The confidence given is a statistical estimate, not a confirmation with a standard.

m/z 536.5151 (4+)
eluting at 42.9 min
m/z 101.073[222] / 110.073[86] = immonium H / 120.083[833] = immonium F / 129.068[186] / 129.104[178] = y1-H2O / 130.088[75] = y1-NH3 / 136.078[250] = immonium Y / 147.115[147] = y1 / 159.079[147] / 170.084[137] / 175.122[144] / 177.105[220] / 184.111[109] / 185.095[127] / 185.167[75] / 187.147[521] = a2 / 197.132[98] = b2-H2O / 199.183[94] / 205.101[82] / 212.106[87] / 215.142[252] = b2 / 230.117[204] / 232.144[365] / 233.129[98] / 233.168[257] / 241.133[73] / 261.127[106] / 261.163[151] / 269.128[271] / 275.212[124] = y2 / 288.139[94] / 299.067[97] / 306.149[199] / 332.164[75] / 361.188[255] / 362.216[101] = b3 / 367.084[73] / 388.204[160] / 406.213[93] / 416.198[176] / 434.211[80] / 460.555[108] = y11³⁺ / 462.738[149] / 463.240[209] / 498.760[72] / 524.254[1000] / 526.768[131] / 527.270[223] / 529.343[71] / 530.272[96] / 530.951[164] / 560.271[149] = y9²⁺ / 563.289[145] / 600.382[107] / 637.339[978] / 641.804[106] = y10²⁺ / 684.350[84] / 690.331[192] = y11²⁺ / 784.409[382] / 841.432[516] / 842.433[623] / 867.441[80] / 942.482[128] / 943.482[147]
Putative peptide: TLFLSDSPYNYSNNHDKK
Confidence: probable, 90%
Error: +13.7 ppm
Bonds covered: 7 of 17
Observed mass: 2142.031 Da
Residues whose order the peaks leave open: T1-L2, L4-S7, N10-D16

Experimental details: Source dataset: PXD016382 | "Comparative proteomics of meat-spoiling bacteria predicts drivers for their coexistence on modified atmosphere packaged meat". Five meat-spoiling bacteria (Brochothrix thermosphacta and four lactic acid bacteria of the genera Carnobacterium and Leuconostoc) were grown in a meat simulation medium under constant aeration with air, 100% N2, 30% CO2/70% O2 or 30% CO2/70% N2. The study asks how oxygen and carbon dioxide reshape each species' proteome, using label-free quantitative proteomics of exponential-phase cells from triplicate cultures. Sample conditions: material: bacterial cells; medium: meat simulation medium; time: exponential growth phase. Protease: trypsin. Run on Q Exactive HF-X, fragmented with HCD.